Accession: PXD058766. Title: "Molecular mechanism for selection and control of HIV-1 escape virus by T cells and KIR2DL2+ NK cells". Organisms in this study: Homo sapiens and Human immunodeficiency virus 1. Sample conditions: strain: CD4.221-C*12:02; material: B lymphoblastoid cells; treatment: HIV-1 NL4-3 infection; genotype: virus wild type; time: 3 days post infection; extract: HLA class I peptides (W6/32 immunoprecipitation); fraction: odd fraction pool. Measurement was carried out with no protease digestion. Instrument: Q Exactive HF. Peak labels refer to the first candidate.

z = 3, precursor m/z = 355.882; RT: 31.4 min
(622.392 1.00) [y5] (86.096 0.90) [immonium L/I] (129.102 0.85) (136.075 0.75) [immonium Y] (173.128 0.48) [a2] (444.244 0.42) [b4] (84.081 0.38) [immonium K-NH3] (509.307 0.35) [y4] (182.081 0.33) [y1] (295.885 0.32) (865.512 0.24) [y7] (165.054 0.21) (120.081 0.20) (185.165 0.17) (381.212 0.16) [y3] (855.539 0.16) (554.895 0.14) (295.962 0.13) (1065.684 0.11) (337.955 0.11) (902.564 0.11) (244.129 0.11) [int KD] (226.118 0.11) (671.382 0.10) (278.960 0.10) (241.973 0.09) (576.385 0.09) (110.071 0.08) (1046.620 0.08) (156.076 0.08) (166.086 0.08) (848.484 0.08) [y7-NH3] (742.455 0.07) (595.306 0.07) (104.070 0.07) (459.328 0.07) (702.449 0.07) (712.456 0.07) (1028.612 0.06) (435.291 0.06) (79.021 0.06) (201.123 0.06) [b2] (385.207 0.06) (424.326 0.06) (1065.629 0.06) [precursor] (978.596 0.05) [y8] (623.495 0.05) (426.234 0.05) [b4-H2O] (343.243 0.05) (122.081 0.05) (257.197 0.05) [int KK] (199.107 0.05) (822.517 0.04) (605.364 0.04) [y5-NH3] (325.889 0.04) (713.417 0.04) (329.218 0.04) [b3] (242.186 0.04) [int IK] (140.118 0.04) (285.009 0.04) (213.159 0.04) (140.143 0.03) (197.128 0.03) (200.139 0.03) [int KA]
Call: SIKDIKKAY
ID confidence: very high, 99%
Bond coverage: 7 of 8 | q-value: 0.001 | Source protein: DnaJ homolog subfamily B member 11 (DNAJB11, Q9UBS4) | Protein positions: 37-45 | Observed mass: 1064.624 Da